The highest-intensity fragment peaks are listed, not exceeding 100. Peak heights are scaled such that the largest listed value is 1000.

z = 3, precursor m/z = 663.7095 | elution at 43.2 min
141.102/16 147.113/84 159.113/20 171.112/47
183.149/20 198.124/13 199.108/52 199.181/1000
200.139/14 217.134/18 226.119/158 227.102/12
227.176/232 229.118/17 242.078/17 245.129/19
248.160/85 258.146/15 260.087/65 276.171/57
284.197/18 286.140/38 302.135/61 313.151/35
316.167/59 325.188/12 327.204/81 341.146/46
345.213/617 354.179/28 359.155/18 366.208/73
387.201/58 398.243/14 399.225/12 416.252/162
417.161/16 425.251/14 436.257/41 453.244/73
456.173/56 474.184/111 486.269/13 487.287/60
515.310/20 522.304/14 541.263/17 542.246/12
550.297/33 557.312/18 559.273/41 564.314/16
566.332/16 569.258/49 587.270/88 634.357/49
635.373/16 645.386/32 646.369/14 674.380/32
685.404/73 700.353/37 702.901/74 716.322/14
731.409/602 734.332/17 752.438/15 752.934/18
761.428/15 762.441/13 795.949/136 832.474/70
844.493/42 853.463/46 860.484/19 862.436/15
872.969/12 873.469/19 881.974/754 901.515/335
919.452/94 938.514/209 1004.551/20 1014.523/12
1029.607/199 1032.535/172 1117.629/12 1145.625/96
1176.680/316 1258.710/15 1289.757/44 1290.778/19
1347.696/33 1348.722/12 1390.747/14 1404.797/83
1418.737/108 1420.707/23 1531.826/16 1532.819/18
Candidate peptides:
* LLGDSVDIFKGIPFAAPTK (0.99)
Mods: none
Formula: C94H149N21O26
Mass error: +4.2 ppm
Source protein: Bile salt-activated lipase (CEL, P19835)
Protein positions: 42-60
Neutral mass: 1988.107 Da
Residues whose order the peaks leave open: none
Annotated peaks:
ion	m/z
y1	147.113
internal LG	171.112
internal PT	199.108
a2	199.181
internal PF-CO	217.134
b2	227.176
internal DI	229.118
internal GDS-H2O	242.078
internal PF	245.129
y2	248.160
internal GDS	260.087
internal FK	276.171
b3	284.197
internal LGD	286.140
internal DSV	302.135
internal PFA	316.167
y3-H2O	327.204
y3	345.213
internal GDSV	359.155
y7 2+	366.208
internal PFAA	387.201
y4-H2O	398.243
b4	399.225
y4	416.252
internal DSVD	417.161
y5	487.287
y10 2+	515.310
b11-H2O 2+	564.314
y6	634.357
y12 2+	645.386
b7	700.353
y13 2+	702.901
y7	731.409
y14 2+	752.438
y14 2+ iso1	752.934
y15 2+	795.949
y8	844.493
y16 2+	853.463
y17-H2O 2+	872.969
y17-H2O 2+ iso1	873.469
y17 2+	881.974
y9	901.515
y18 2+	938.514
y10	1029.607
a11	1117.629
b11	1145.625
y11	1176.680
b12	1258.710
y12	1289.757
y13	1404.797

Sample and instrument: Sample origin: Homo sapiens. Experimental condition: material: breast milk. Peptide fragmentation: HCD.